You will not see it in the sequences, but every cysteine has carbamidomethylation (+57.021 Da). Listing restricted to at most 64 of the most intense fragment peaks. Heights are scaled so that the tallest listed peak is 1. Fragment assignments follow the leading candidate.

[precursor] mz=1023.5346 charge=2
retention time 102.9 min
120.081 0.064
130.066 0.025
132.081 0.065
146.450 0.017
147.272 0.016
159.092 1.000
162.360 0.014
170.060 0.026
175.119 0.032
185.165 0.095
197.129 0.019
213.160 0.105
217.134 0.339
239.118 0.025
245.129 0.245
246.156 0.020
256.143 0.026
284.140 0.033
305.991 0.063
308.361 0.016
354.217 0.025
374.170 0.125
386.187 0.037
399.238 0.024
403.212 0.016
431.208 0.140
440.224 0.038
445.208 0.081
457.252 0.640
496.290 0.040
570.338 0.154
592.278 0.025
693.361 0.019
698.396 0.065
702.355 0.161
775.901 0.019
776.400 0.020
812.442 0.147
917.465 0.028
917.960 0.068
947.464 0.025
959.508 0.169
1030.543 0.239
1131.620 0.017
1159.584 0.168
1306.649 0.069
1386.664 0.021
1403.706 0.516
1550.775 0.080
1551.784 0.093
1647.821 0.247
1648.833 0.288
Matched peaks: {"175.119": "y_1", "246.156": "y_2", "457.252": "y_4", "570.338": "y_5", "698.396": "y_6", "812.442": "y_7", "959.508": "y_8", "1030.543": "y_9", "1159.584": "y_10", "1306.649": "y_11", "1403.706": "y_12", "702.355": "y_12²⁺", "1550.775": "y_13", "775.901": "y_13²⁺", "1647.821": "y_14", "917.465": "y_15²⁺", "213.160": "b_2", "399.238": "b_3", "496.290": "b_4", "440.224": "y_4-NH3", "1386.664": "y_12-NH3", "693.361": "y_12-H2O²⁺", "185.165": "a_2", "217.134": "internal PF-CO", "245.129": "internal PF", "256.143": "internal WP-CO", "284.140": "internal WP", "374.170": "internal PFE", "431.208": "internal WPF", "445.208": "internal PFEA", "592.278": "internal PFEAF", "120.081": "imm. F", "159.092": "imm. W", "776.400": "y_13²⁺+i", "1551.784": "y_13+i", "1648.833": "y_14+i"}
Best hit: VLWPFPFEAFNQIPNAR (confidence 99%)
PTMs: none | Monoisotopic mass: 2045.0523 Da | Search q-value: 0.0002 | Species: Clostridioides difficile

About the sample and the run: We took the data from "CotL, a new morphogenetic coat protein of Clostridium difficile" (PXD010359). Biological source: Clostridioides difficile 630. Sample conditions: strain: 630; material: spores; extract: total spore proteins, urea 8 M. Digested with trypsin. Acquisition details: instrument Q Exactive HF, fragmentation HCD.